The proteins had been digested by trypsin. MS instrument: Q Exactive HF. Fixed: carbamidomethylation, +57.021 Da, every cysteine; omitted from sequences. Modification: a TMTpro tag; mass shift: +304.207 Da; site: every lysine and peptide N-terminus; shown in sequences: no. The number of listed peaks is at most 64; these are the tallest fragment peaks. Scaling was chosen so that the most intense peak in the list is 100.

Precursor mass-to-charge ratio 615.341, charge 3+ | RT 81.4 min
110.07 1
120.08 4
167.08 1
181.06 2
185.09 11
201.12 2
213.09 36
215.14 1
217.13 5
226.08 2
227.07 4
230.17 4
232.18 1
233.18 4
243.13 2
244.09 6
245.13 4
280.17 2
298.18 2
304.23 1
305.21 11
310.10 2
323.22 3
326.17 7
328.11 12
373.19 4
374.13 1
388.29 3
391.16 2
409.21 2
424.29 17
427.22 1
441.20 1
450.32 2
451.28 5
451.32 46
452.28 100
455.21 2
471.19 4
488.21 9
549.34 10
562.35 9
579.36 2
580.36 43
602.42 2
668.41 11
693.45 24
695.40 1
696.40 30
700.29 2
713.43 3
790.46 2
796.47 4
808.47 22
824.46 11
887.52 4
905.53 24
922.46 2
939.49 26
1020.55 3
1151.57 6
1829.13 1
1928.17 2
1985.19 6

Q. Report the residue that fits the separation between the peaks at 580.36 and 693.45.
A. Subtraction gives 113.09, which matches the residue mass of leucine or isoleucine (L/I) (113.08).

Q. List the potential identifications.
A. FPFQDPDLEK (0.99)

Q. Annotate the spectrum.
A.
- y1, 451.32
- y2, 580.36
- y3, 693.45
- y4, 808.47
- y5, 905.53
- y6, 1020.55
- b1, 452.28
- b2, 549.34
- b3, 696.40
- b4, 824.46
- b5, 939.49
- b7, 1151.57
- y2-H2O, 562.35
- y4-H2O, 790.46
- y5-H2O, 887.52
- b5-NH3, 922.46
- a1, 424.29
- a3, 668.41
- a4, 796.47
- int(DP-CO), 185.09
- int(DP), 213.09
- int(LE-CO), 215.14
- int(PF-CO), 217.13
- int(LE), 243.13
- int(QD), 244.09
- int(PF), 245.13
- int(PDL), 326.17
- int(DPD), 328.11
- int(PFQ), 373.19
- int(FQD), 391.16
- int(DPDL), 441.20
- int(PDLE), 455.21
- int(PFQD), 488.21
- int(PFQDPD), 700.29
- imm(F), 120.08
- intact tag, 305.21

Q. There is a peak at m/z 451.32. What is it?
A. At m/z 451.32 the ion is y1, which denotes the last residue (K), charge 1+.

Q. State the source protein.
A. Exocyst complex component 6 (Exoc6, O54923), residues 463 to 472.

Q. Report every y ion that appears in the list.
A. y1, y2, y3, y4, y5 and y6.

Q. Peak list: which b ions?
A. b1, b2, b3, b4, b5 and b7.